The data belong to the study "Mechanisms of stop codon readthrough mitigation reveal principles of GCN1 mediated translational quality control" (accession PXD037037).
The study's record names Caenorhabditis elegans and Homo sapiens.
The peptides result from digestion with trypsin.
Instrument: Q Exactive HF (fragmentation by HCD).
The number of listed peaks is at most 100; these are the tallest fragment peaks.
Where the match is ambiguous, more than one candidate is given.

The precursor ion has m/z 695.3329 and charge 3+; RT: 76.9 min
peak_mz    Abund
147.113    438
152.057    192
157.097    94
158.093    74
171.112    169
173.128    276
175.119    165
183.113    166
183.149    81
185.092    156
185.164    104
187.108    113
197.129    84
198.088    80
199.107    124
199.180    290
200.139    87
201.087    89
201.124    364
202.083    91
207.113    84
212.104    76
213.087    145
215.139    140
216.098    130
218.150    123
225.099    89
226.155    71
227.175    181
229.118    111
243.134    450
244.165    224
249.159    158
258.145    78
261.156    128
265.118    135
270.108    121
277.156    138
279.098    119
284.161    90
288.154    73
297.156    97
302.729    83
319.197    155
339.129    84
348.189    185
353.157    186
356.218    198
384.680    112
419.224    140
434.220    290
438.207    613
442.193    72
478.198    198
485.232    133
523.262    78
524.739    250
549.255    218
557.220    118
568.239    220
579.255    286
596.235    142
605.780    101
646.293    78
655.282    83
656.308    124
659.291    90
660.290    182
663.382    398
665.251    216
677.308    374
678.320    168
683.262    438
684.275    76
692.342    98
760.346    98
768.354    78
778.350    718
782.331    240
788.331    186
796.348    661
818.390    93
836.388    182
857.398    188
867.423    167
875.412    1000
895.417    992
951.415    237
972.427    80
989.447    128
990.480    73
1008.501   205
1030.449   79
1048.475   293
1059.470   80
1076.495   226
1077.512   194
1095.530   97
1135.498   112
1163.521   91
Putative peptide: IDDDHSLVISNPTQDDTAK (very high)
PTMs: none | Molecular formula: C86H138N24O36 | Calculated mass: 2082.9706 Da | Bond coverage: 15 of 18 | Organism: Caenorhabditis elegans | Order taken from the database: I1-D2, D3-H5
What each peak is: y8 at 875.412 | b8 at 895.417 | y7 at 778.350 | b7 at 796.348 | y8^2 at 438.207 | y1 at 147.113 | b6 at 683.262 | y6 at 677.308 | a2 at 201.124 | y4 at 434.220 | y10 at 1076.495 | a5 at 568.239 | y5 at 549.255 | b6-18 at 665.251 | b9 at 1008.501 | b10-18 at 1077.512 | y8-18 at 857.398 | y6-17 at 660.290 | int(PT-28) at 171.112 | a8 at 867.423 | y3 at 319.197 | b5 at 596.235 | y9 at 989.447 | int(PT) at 199.107 | y2 at 218.150 | int(PTQDD) at 557.220 | b2 at 229.118 | y7-18 at 760.346 | b10 at 1095.530 | int(SN) at 202.083 | y6-18 at 659.291 | int(HS) at 225.099 | y2-18 at 200.139 | y9-17 at 972.427 | y10-17 at 1059.470 | a7 at 768.354 | int(NP) at 212.104 | b9-18 at 990.480 | int(PTQD) at 442.193